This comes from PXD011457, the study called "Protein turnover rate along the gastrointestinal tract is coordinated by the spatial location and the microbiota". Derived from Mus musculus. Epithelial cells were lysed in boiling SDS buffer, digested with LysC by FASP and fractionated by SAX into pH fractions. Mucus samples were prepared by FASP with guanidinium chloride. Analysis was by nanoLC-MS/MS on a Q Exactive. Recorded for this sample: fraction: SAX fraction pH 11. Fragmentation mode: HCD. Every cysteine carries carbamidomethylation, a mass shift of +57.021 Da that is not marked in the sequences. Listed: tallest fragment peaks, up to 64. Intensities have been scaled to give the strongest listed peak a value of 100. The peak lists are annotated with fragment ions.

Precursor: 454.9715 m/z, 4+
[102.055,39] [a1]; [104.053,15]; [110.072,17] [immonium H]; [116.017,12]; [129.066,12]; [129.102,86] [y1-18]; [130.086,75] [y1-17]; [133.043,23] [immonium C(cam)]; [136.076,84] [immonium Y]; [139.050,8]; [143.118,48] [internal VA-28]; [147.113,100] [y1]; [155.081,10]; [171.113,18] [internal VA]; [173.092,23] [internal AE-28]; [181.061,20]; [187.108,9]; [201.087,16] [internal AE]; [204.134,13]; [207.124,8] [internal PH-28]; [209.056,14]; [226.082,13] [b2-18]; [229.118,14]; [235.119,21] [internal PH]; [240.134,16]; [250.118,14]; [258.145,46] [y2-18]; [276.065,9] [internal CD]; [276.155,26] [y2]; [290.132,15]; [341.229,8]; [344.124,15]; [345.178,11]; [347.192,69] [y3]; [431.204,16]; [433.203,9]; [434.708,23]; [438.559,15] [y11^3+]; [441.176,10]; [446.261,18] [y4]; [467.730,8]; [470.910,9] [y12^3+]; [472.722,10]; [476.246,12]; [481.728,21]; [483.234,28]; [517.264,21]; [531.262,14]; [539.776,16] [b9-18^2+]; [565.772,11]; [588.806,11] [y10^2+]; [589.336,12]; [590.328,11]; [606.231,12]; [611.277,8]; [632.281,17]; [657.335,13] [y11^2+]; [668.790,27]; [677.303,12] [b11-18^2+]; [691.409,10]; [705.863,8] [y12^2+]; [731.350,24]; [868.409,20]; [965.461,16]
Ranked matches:
1) ENYPHVRTVCDVAEK [near certain, 99%]
PTMs: only the fixed ones
Elemental formula: C77H121N23O26S
Error: -0.3 ppm
Explained intensity: 60%
Backbone bonds with an ion: 7 of 14
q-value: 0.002
Protein match: Perilipin-3 (Plin3, Q9DBG5)
Position in protein: 51-65
Protein's organism: Mus musculus
Precursor neutral mass: 1815.857 Da
Order taken from the database: E1-Y3, V6-D11